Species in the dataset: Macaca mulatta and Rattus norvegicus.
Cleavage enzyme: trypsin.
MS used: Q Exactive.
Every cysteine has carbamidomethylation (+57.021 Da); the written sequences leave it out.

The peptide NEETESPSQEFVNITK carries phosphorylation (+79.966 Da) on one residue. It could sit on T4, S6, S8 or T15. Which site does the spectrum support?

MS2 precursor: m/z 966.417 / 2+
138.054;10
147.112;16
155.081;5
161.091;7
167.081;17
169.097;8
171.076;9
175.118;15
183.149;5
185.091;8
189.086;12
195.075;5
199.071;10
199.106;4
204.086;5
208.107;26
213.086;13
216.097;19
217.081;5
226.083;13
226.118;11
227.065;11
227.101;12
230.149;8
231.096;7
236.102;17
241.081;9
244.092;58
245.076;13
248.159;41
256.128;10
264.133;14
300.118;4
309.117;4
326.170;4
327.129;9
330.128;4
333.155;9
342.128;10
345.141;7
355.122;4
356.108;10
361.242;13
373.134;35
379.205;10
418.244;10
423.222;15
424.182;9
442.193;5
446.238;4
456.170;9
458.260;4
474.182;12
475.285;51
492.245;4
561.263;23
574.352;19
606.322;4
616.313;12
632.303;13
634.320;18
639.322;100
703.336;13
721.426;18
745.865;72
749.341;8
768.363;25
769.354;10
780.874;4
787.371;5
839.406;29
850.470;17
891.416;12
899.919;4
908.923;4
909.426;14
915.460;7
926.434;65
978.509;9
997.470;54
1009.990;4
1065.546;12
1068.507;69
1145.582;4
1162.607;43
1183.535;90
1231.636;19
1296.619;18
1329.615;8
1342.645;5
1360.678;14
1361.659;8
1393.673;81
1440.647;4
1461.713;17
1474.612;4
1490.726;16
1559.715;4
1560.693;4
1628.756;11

The fragment evidence, b4 at 474.182 and y11 at 1329.615, agrees with S6 but not with T4. Looking at y9 at 1065.546 and y10 at 1162.607, the match is with S6, not with S8. The ions y2 at 248.159, y4 at 475.285 and y10 at 1162.607 fit S6 and not T15. Result: site S6, NEETES(+79.97)PSQEFVNITK.

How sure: 99%
Peak annotations: 147.112: y1 | 216.097: a2 | 226.083: b2-H2O | 227.065: b2-NH3 | 230.149: y2-H2O | 244.092: b2 | 248.159: y2 | 345.141: a3 | 355.122: b3-H2O | 356.108: b3-NH3 | 361.242: y3 | 373.134: b3 | 442.193: internal-PSQE | 456.170: b4-H2O | 458.260: y4-NH3 | 474.182: b4 | 475.285: y4 | 574.352: y5 | 616.313: y11-H3PO4++ | 721.426: y6 | 850.470: y7 | 978.509: y8 | 1065.546: y9 | 1145.582: y10-NH3 | 1162.607: y10 | 1231.636: y11-H3PO4 | 1329.615: y11 | 1360.678: y12-H3PO4 | 1440.647: y12-H2O | 1461.713: y13-H3PO4 | 1559.715: y13